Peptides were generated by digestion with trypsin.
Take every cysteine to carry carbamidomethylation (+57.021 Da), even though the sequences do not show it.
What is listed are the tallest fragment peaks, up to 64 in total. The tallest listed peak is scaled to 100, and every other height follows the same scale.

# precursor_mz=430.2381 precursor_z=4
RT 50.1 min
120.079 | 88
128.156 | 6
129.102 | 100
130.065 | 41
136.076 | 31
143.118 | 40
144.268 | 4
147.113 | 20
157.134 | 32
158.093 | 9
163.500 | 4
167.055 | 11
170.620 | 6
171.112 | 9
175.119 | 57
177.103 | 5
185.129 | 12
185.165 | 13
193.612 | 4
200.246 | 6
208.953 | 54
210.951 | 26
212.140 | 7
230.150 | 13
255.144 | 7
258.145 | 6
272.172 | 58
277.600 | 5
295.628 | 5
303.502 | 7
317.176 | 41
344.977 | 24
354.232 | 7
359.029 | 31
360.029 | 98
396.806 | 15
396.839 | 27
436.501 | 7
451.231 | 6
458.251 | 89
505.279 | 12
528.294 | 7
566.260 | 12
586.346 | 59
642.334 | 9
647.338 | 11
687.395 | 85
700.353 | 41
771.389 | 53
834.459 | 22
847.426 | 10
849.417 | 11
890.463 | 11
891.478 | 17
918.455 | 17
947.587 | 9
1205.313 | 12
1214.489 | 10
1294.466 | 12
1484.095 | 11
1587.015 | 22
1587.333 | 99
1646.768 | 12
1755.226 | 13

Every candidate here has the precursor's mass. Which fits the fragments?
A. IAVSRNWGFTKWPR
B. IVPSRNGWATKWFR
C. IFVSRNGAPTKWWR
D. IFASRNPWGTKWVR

A
How many b and y ions does each candidate match? 8 for A, 1 for B, 1 for C and 1 for D.

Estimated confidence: secure
Annotation:
- 175.119: y1
- 272.172: y2
- 458.251: y3
- 586.346: y4
- 687.395: y5
- 834.459: y6
- 891.478: y7
- 185.129: b2
- 158.093: y1-NH3
- 255.144: y2-NH3
- 157.134: a2
- 258.145: internal AVS
- 120.079: immonium F